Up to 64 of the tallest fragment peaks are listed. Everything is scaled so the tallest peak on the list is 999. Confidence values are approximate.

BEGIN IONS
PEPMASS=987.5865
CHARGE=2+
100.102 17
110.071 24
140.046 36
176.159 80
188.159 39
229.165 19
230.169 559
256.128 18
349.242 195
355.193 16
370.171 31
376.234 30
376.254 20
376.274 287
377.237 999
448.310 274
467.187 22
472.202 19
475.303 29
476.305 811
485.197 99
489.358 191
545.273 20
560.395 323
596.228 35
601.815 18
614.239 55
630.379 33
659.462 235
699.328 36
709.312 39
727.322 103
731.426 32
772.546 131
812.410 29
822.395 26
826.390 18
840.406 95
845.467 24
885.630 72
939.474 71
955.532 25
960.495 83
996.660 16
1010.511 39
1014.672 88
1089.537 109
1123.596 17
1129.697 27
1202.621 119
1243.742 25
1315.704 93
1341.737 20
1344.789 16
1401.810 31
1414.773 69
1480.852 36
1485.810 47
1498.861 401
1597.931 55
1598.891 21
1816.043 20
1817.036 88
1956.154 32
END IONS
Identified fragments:
- y1, 376.274
- y2, 489.358
- y3, 560.395
- y4, 659.462
- y5, 772.546
- y6, 885.630
- y7, 1014.672
- y8, 1129.697
- y9, 1243.742
- y10, 1344.789
- y11, 1401.810
- y12, 1498.861
- y13, 1597.931
- b1, 377.237
- b2, 476.305
- b4, 630.379
- b5, 731.426
- b6, 845.467
- b7, 960.495
- b8, 1089.537
- b9, 1202.621
- b10, 1315.704
- b11, 1414.773
- b12, 1485.810
- b13, 1598.891
- y7-H2O, 996.660
- y12-H2O, 1480.852
- a1, 349.242
- a2, 448.310
- internal PGT, 256.128
- internal VPGT, 355.193
- internal PGTN, 370.171
- internal NDEL, 472.202
- internal PGTND, 485.197
- internal PGTNDE, 614.239
- whole tag, 230.169
Assignment: [TMT6plex]-FVPGTNDELIVALK[TMT6plex], probability 0.99
Mods: a TMT 6/10/11-plex tag on the N-terminus and a TMT 6/10/11-plex tag on K14
Error: -0.9 ppm
Intensity explained: 84%
Cleavages seen: 13 of 13
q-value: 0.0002
From protein: Soluble calcium-activated nucleotidase 1 (NEMVEDRAFT_v1g175561, A7SYE9)
Location: 326-339
Protein's organism: Nematostella vectensis
Precursor neutral mass: 1973.158 Da

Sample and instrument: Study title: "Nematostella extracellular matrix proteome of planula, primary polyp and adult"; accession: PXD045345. The sample is from Nematostella vectensis. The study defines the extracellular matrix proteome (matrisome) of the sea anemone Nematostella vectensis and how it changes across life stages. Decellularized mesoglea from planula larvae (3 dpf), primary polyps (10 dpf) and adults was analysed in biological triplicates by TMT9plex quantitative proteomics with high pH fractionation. Sample details: material: decellularized mesoglea (extracellular matrix). Digestion was done with trypsin. Measurements were performed with Q Exactive as the instrument.